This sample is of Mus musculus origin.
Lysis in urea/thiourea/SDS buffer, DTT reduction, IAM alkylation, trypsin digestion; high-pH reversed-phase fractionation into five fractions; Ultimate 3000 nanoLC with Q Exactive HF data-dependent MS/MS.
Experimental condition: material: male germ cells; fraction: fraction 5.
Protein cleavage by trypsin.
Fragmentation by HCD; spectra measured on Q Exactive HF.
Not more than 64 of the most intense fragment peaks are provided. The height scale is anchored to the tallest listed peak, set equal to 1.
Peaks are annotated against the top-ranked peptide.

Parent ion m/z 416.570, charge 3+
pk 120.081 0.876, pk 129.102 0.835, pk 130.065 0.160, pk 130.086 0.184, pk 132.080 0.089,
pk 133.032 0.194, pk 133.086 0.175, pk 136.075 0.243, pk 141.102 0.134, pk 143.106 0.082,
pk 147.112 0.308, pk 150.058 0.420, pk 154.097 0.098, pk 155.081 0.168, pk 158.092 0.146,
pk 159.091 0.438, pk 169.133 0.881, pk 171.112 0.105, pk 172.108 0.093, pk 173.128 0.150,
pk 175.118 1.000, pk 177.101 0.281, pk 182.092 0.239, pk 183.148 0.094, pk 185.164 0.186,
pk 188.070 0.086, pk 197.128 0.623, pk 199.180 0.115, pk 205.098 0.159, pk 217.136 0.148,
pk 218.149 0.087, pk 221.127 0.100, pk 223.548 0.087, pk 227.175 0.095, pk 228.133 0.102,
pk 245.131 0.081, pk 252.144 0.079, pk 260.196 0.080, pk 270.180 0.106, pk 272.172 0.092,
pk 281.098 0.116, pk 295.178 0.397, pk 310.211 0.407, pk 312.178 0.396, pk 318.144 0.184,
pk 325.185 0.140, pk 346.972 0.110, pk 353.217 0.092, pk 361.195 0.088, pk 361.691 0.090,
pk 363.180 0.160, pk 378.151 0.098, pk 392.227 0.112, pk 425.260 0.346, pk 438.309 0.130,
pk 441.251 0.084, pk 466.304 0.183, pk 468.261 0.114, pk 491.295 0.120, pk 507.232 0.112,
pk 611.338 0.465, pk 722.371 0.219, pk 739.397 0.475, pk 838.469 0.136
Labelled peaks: {"175.118": "y(1)", "312.178": "y(2)", "425.260": "y(3)", "611.338": "y(4)", "739.397": "y(5)", "838.469": "y(6)", "468.261": "y(7)²⁺", "158.092": "y(1)-NH3", "722.371": "y(5)-NH3", "361.691": "y(5)-NH3²⁺", "182.092": "b(2)-H2O", "295.178": "b(3)-H2O", "392.227": "b(4)-H2O", "491.295": "b(5)-H2O", "172.108": "a(2)", "310.211": "int(LPV)", "325.185": "int(PVQ)", "159.091": "immonium W"}
Best match: QALPVQWLHR (confidence 0.99)
Mods: none; Formula: C58H90N18O13; Monoisotopic mass: 1246.6935 Da; Bonds covered: 7 of 9; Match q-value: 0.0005